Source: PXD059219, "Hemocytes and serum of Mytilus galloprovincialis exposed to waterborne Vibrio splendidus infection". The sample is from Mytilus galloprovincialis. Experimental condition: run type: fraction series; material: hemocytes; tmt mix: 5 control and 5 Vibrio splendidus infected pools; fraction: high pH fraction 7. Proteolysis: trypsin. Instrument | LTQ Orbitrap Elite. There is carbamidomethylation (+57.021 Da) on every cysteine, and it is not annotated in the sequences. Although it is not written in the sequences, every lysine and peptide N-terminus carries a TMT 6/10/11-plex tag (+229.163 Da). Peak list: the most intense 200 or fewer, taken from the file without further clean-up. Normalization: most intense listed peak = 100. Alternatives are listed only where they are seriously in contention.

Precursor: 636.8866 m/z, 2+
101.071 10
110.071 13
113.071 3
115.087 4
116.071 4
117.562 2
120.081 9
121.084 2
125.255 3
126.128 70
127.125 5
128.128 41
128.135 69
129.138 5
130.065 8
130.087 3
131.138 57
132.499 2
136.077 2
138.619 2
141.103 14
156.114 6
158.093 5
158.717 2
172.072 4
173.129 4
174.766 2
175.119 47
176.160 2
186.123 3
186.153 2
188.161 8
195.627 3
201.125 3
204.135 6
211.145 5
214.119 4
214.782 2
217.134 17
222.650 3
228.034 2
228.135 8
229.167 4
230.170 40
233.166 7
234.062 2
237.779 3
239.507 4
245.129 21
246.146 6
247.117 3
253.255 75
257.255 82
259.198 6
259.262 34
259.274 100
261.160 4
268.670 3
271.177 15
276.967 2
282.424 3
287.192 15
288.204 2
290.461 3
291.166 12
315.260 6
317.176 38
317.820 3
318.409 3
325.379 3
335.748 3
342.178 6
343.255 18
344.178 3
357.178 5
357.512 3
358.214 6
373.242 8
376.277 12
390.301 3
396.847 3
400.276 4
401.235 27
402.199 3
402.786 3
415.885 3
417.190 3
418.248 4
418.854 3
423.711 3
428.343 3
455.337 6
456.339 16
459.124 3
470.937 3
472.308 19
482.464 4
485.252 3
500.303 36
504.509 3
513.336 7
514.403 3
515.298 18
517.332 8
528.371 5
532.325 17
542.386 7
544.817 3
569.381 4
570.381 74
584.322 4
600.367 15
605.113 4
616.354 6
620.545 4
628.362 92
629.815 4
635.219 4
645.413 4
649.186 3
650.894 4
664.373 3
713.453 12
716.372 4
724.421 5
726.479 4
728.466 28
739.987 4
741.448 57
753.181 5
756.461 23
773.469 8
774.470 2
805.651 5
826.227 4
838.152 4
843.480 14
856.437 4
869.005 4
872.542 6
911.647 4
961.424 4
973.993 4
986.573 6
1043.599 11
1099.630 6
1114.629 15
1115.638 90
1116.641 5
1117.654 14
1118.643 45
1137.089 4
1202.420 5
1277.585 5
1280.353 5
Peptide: GNVQLPFIR
Probability correct: 99%
Modified residues: only the fixed ones
Calculated monoisotopic mass: 1271.7553 Da
Explained intensity: 39%
Cleavages seen: 7 of 8
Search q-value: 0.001
Precursor neutral mass: 1271.759 Da
Peak labels: Imm-Q (101.071) | Imm-F (120.081) | Imm-F M+1 (121.084) | reporter (126.128) | reporter (127.125) | reporter (128.128) | reporter (128.135) | reporter (129.138) | reporter (131.138) | y1-NH3 (158.093) | y1 (175.119) | intact tag (230.170) | a1 (259.198) | y2-NH3 (271.177) | b1 (287.192) | y2 (288.204) | internal NVQ (342.178) | internal LPF (358.214) | a2 (373.242) | b2 (401.235) | y3-NH3 (418.248) | a3 (472.308) | b3 (500.303) | y4-NH3 (515.298) | y4 (532.325) | a4 (600.367) | b4 (628.362) | y5 (645.413) | a5 (713.453) | b5-NH3 (724.421) | b5 (741.448) | y6 (773.469) | y6 M+1 (774.470) | y7 (872.542) | y8 (986.573)